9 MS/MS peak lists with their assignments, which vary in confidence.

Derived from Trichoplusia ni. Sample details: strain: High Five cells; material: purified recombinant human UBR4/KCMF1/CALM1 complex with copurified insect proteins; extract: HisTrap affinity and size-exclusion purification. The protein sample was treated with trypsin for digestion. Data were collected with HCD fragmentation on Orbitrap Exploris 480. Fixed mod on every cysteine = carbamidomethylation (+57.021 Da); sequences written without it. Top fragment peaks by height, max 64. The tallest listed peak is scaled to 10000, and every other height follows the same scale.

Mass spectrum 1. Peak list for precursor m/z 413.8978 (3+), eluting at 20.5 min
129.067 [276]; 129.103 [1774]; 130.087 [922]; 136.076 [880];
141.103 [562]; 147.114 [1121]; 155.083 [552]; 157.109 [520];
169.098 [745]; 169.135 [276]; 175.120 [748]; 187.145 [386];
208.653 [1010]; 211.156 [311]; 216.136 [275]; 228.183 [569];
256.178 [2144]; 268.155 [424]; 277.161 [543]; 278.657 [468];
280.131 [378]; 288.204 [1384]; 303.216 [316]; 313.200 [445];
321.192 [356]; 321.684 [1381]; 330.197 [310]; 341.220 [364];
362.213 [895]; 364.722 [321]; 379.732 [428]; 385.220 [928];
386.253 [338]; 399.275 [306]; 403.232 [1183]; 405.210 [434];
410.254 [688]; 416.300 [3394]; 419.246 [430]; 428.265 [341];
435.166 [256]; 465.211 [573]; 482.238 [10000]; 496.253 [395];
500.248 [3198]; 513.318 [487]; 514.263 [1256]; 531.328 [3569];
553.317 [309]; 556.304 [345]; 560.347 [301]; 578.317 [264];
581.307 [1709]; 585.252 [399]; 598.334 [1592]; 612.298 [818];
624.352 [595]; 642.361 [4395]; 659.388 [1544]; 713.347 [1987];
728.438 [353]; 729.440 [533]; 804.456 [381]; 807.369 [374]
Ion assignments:
y1 +K 147.114
y2 +R 303.216
y3 +L 416.300
y3++ 208.653
y4 +D 531.328
y5 +Q 659.388
y5++ 330.197
y6++ +V 379.732
b2 +RV 256.178
b3 +E 385.220
b4 +D(-18.01) 482.238
b5 +V 581.307
y1-H2O 129.103
y1-NH3 130.087
y3-NH3 399.275
y4-H2O 513.318
y5-NH3 642.361
y5-H2O++ 321.192
y5-NH3++ 321.684
b4-NH3 465.211
b7-NH3 807.369
a2 228.183
Possible identities:
#1 RVED(-18.01)VQDLRK (prob. 85%)
#2 something else (prob. 15%)
Mods: dehydration on D4 | Theoretical neutral mass: 1238.6731 Da | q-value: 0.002 | Organism: Trichoplusia ni

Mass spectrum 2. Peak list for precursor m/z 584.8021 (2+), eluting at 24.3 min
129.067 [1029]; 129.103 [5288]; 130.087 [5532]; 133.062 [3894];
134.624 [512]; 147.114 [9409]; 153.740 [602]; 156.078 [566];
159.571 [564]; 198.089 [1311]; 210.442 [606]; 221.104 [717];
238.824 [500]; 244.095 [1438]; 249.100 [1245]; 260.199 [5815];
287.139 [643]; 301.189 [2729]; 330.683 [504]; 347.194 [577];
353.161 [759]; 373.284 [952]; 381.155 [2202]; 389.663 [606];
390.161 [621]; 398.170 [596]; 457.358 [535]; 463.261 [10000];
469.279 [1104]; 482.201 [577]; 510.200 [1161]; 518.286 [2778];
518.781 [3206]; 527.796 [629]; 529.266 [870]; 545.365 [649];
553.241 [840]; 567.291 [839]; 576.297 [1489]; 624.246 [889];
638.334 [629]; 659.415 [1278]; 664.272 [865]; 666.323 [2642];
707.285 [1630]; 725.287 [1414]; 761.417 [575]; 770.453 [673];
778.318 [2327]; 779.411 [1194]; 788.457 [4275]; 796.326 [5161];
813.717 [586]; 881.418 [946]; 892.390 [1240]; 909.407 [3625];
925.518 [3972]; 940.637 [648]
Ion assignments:
y1 +K 147.114
y2 +L 260.199
y3 +L 373.284
y5 +TA 545.365
y6 +N 659.415
y7 +E 788.457
y8 +H 925.518
y8++ 463.261
b2 +N(+0.98)Q 244.095
b3 +H 381.155
b4 +E 510.200
b5 +N 624.246
b6 +T 725.287
b7 +A 796.326
b8 +L 909.407
y1-H2O 129.103
y1-NH3 130.087
y7-H2O 770.453
y9-H2O++ 518.286
y9-NH3++ 518.781
b6-H2O 707.285
b7-H2O 778.318
b7-H2O++ 389.663
b8-NH3 892.390
a3 353.161
a4 482.201
a8 881.418
precursor-NH3++ 576.297
internal NTA 287.139
Possible identities:
#1 N(+0.98)QHENTALLK (prob. 90%)
#2 NQ(+0.98)HENTALLK (prob. 5%)
The site of the modification is ambiguous.
Mods: deamidation on N1 | Theoretical neutral mass: 1167.5884 Da | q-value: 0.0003 | Organism: Trichoplusia ni

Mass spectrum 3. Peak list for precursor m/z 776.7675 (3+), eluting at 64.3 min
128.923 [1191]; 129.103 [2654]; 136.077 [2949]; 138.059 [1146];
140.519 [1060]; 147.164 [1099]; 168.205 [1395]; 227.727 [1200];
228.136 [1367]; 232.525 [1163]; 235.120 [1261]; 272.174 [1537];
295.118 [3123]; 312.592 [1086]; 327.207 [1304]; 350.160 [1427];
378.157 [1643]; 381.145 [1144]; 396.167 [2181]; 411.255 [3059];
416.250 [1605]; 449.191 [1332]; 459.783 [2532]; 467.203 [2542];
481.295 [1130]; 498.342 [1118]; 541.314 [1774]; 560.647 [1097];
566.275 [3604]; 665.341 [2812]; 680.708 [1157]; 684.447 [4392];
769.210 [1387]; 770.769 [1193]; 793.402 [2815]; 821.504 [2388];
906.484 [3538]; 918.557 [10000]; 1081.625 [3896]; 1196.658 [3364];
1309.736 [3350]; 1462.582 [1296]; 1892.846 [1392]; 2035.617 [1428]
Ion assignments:
y2 +PR 272.174
y4 +IL 498.342
y6 +SV 684.447
y7 +H 821.504
y7++ 411.255
y8 +P 918.557
y8++ 459.783
y9 +Y 1081.625
y9++ 541.314
y10 +D 1196.658
y11 +L 1309.736
b3 +(+43.01)-GGH 295.118
b4 +T 396.167
b5 +A 467.203
b6 +V 566.275
b7 +V 665.341
b8 +Q 793.402
b9 +L 906.484
b4-H2O 378.157
b5-H2O 449.191
precursor-H2O+++ 770.769
internal VQ 228.136
internal PH 235.120
internal VVQ 327.207
imm. Y 136.077
Possible identities:
#1 (+43.01)-GGHTAVVQLLLDYPHSVILPR (prob. 90%)
Mods: carbamylation on the N-terminus | Theoretical neutral mass: 2327.2750 Da | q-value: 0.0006 | Organism: Trichoplusia ni

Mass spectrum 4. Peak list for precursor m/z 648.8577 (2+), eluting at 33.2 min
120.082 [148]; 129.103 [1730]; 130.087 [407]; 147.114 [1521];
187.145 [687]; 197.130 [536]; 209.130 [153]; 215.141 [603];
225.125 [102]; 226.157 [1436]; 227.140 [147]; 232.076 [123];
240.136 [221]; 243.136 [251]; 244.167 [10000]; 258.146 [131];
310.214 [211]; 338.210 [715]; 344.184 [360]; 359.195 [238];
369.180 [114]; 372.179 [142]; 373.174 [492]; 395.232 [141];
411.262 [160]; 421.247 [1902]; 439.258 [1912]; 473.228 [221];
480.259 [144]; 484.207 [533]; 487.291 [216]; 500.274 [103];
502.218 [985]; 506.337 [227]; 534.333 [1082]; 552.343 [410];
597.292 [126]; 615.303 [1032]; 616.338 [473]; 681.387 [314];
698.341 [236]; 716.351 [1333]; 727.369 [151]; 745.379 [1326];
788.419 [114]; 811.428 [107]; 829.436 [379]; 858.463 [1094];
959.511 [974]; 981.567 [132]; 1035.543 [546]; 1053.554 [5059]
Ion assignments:
y1 +K 147.114
y2 +P 244.167
y3 +D 359.195
y4 +K 487.291
y5 +E 616.338
y6 +E 745.379
y7 +L 858.463
y8 +T 959.511
y8++ 480.259
b2 +(-18.01)-EL 225.125
b3 +L 338.210
b4 +T 439.258
b5 +L 552.343
b6 +E 681.387
b9 +EKD 1053.554
y1-H2O 129.103
y1-NH3 130.087
y2-H2O 226.157
y2-NH3 227.140
y6-H2O 727.369
b4-H2O 421.247
b5-H2O 534.333
b9-H2O 1035.543
a2 197.130
a3 310.214
a4 411.262
internal LT-CO 187.145
internal LT 215.141
internal EK-H2O 240.136
internal LE 243.136
internal EK 258.146
internal TLE 344.184
internal LEE 372.179
internal EKD 373.174
internal TLEE 473.228
internal LEEK 500.274
internal EEKD 502.218
Possible identities:
#1 (-18.01)-ELLTLEEKDPK (prob. 70%)
#2 something else (prob. 30%)

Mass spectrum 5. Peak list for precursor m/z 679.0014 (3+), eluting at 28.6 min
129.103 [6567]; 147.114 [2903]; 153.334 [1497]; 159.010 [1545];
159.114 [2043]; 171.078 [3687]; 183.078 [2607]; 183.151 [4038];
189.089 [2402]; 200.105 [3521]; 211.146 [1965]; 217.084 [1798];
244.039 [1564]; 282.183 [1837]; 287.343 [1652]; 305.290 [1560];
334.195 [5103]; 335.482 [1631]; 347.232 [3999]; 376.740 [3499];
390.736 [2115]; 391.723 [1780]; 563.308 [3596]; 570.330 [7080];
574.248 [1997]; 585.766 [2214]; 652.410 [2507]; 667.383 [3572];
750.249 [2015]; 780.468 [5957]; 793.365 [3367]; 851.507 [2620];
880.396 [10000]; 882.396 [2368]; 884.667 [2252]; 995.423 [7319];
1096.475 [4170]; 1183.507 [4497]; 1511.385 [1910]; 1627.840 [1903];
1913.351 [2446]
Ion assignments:
y1 +K 147.114
y3 +TV 347.232
y5 +SE 563.308
y7 +DD 793.365
y8 +S 880.396
y9 +D 995.423
y10 +T 1096.475
y11 +S 1183.507
b2 +AQ 200.105
b5 +KLE 570.330
b6 +P 667.383
b6++ 334.195
b7 +I 780.468
b7++ 390.736
b8 +A 851.507
y1-H2O 129.103
b2-NH3 183.078
internal ST-H2O 171.078
internal PI-CO 183.151
internal ST 189.089
internal PI 211.146
internal TD 217.084
internal PIA 282.183
Possible identities:
#1 AQKLEPIASTDSDDSETVK isolated at M+1 (prob. 99%)
Mods: none | Theoretical neutral mass: 2032.9801 Da | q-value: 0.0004 | Organism: Trichoplusia ni

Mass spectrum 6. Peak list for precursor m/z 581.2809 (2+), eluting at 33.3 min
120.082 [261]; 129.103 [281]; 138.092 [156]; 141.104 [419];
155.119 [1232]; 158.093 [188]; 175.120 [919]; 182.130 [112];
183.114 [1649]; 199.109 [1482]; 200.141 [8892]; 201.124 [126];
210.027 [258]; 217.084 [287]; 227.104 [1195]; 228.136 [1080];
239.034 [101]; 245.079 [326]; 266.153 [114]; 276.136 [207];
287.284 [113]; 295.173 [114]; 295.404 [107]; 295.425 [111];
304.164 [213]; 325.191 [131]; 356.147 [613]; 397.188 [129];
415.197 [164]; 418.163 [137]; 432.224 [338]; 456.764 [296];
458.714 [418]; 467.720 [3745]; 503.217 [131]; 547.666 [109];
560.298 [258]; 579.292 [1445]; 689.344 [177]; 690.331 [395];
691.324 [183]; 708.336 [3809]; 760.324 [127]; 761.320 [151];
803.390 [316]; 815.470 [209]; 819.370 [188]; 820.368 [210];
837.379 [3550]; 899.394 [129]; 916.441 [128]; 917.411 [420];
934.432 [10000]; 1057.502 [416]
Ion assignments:
y1 +R 175.120
y2 +E 304.164
y3 +Q 432.224
y4 +F 579.292
y5 +E 708.336
y6 +E 837.379
y7 +P 934.432
y7++ 467.720
b2 +NL 228.136
b3 +P 325.191
y1-NH3 158.093
y3-NH3 415.197
y5-H2O 690.331
y6-H2O 819.370
y7-NH3 917.411
y7-H2O++ 458.714
a2 200.141
internal PE-CO 199.109
internal PE 227.104
internal FQ 276.136
internal PEE 356.147
internal PEEF 503.217
internal PEEFQE 760.324
imm. F 120.082
Possible identities:
#1 NLPEEFQER (prob. 99%)
Mods: none | Theoretical neutral mass: 1160.5462 Da | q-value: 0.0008 | Organism: Trichoplusia ni

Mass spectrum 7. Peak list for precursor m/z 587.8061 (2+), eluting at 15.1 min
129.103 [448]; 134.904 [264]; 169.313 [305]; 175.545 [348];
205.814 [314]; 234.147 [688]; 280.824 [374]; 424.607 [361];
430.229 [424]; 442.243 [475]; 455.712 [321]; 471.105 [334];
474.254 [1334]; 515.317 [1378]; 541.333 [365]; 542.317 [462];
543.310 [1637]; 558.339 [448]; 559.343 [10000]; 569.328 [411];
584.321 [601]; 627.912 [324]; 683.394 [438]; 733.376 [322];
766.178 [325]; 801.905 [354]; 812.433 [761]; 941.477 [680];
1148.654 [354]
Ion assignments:
y2 +SK 234.147
y7 733.376
b4 442.243
b6 +AA 584.321
b7 +V 683.394
b8 +E 812.433
b9 +E 941.477
y1-H2O 129.103
Possible identities:
#1 RVAN(+0.98)AAVEESK (prob. 95%)
Mods: deamidation on N4 | Theoretical neutral mass: 1173.5990 Da | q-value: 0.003 | Organism: Trichoplusia ni

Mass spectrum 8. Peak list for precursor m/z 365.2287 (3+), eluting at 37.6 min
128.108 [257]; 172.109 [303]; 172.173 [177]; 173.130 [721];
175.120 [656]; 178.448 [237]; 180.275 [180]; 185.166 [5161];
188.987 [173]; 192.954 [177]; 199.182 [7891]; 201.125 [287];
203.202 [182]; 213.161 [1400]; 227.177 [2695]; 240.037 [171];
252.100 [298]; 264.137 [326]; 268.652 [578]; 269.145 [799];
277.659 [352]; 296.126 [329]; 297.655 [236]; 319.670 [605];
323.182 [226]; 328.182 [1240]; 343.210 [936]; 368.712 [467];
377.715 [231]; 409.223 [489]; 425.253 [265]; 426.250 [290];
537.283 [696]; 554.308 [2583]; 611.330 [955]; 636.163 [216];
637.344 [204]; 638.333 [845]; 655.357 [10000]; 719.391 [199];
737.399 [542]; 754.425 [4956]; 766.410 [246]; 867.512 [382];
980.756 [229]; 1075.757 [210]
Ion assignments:
y1 +R 175.120
y3 +PA 343.210
y3++ 172.109
y4 +T(-18.01) 426.250
y5 +Q 554.308
y5++ 277.659
y6 +T 655.357
y6++ 328.182
y7 +V 754.425
y7++ 377.715
y8 +I 867.512
b2 +LL 227.177
y4-NH3 409.223
y5-NH3 537.283
y5-H2O++ 268.652
y5-NH3++ 269.145
y6-H2O 637.344
y6-NH3 638.333
y6-NH3++ 319.670
y7-NH3 737.399
y7-H2O++ 368.712
y8-H2O++ 425.253
a2 199.182
internal VT-CO 173.130
internal IV-CO 185.166
internal VT 201.125
internal IV 213.161
Possible identities:
#1 LLIVTQT(-18.01)PAR (prob. 90%)
Mods: dehydration on T7 | Theoretical neutral mass: 1092.6655 Da | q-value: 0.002 | Organism: Trichoplusia ni

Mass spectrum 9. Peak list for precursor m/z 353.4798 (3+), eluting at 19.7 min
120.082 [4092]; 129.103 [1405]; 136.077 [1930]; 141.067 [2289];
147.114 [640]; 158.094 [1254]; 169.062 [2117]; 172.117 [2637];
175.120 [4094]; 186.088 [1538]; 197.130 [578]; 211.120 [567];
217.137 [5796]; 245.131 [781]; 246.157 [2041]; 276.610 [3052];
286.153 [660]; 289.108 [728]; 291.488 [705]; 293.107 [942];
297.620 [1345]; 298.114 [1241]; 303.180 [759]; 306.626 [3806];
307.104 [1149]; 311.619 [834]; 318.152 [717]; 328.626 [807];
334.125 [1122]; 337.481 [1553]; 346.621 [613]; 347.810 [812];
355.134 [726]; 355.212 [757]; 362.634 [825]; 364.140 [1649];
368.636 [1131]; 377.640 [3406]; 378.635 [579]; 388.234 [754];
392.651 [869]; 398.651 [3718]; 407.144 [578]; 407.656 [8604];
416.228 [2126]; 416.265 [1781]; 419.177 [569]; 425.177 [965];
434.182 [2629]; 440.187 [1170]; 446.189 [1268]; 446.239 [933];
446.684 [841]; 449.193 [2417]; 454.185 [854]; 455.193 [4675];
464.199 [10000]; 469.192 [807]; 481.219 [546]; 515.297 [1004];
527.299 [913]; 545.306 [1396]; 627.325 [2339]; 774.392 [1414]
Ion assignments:
y1 +R 175.120
y2 +A 246.157
y4 +AE 446.239
y6++ +D(+37.95)Q 364.140
y7++ +S 407.656
y8++ +L 464.199
b2 +ML 245.131
y1-NH3 158.094
y6-H2O++ 355.134
y7-H2O++ 398.651
y8-H2O++ 455.193
a2 217.137
precursor-NH3+++ 347.810
Possible identities:
#1 MLSDQAEAR plus a calcium ion in place of two protons (+37.947 Da), site not determined (prob. 90%)
Organism: Trichoplusia ni